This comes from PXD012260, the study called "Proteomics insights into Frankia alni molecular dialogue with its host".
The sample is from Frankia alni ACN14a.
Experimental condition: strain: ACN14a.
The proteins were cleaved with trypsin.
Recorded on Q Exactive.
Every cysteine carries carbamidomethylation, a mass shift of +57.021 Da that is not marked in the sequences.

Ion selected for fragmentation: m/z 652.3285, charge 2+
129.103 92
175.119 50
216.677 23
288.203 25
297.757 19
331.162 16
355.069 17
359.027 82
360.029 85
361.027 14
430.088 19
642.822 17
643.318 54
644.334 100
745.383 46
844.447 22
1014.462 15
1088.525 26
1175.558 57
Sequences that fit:
  KSDEVTPAEATR (prob. 99%)
Modifications: none
Calculated mass: 1302.6416 Da
Mass error: +0.7 ppm
Intensity explained: 48%
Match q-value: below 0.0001
Source protein: Uncharacterized protein (FRAAL0547, Q0RT79)
Organism: Frankia alni
Measured neutral mass: 1302.642 Da
Order not shown by the fragments: P7-T11
Fragment assignments:
m/z 175.119: y1 +R
m/z 644.334: y6
m/z 745.383: y7 +T
m/z 844.447: y8 +V
m/z 1088.525: y10 +DE
m/z 1175.558: y11 +S
m/z 331.162: b3 +KSD
m/z 643.318: parent-H2O++